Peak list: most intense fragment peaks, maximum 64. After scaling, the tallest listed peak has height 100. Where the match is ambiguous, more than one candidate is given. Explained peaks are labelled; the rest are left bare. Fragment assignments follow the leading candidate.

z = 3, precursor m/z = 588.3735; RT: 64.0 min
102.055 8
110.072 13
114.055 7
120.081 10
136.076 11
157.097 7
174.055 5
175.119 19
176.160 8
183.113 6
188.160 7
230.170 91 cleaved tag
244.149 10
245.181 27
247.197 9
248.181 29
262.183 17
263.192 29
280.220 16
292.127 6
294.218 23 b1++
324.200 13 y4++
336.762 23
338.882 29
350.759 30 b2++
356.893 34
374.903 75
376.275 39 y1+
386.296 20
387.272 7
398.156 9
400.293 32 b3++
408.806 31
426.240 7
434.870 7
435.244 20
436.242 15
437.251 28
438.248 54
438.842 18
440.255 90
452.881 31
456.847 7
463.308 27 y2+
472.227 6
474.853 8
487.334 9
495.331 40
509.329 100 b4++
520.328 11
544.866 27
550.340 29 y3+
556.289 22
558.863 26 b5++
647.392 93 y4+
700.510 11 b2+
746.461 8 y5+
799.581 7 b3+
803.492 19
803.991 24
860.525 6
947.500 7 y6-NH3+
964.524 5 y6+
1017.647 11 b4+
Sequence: [TMT6plex]-K[TMT6plex]LVW[Dioxidation]VPSSK[TMT6plex]
Posterior probability: 90%
Modifications: a TMT 6/10/11-plex tag on the N-terminus, a TMT 6/10/11-plex tag on K1, dioxidation on W4 and a TMT 6/10/11-plex tag on K9
Theoretical neutral mass: 1762.0961 Da
Precursor error: +1.4 ppm
Bond coverage: 8 of 8
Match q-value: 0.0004
From protein: Myosin-9 (Myh9, Q8VDD5)
Protein positions: 30-38
Taxon: Mus musculus

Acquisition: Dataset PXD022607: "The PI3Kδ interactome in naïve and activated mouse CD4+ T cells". The sample was sourced from Mus musculus. Conditions of this sample: material: CD4+ T cell blasts; extract: streptavidin affinity purification; mixed: p110δ-AviTag vs control pull-down, unstimulated vs TCR-stimulated. Protein digestion was performed with trypsin. Instrument used: Q Exactive Plus. Fragmentation used: HCD.